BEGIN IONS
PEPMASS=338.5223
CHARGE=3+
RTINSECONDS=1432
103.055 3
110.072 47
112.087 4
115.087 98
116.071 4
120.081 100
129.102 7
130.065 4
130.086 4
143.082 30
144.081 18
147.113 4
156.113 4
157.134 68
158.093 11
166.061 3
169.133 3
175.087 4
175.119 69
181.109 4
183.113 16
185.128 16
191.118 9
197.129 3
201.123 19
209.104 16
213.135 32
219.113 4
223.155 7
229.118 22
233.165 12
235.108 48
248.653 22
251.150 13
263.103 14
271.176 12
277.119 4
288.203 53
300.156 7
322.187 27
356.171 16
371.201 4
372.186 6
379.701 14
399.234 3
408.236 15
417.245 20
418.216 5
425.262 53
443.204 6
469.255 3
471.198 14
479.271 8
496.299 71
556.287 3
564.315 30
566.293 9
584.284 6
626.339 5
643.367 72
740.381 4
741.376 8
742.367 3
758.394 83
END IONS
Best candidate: AALDFAHLR (confidence 99%)
Modified residues: none; Theoretical neutral mass: 1012.5454 Da; Precursor mass error: -0.3 ppm; Intensity explained: 85%; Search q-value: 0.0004; Protein: ATPase (A1356_05820, A0A291INR4); Location: 226-234
Fragment ions:
110.072,H immonium
112.087,R-NH3 immonium
115.087,a2
120.081,F immonium
143.082,b2
157.134,int AL-CO
158.093,y1-NH3
175.119,y1
181.109,int AH-CO
185.128,int AL
191.118,int FA-CO
201.123,int LD-CO
209.104,int AH
213.135,y3++
219.113,int FA
223.155,int HL-CO
229.118,int LD
235.108,int DF-CO
248.653,y4++
251.150,int HL
263.103,int DF
271.176,y2-NH3
288.203,y2
300.156,int ALD
322.187,y5++
356.171,int FAH
379.701,y6++
408.236,y3-NH3
425.262,y3
469.255,int FAHL
471.198,int DFAH
479.271,y4-NH3
496.299,y4
626.339,y5-NH3
643.367,y5
740.381,y6-H2O
758.394,y6

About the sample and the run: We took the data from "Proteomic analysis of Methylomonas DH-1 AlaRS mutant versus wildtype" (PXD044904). Species of origin: Methylomonas sp. Sample details: strain: DH-1; material: cells; medium: nitrate mineral salts medium with 20% methane. Cleavage enzyme: trypsin. The measurements used Q Exactive Plus as the mass spectrometer and HCD for fragmentation.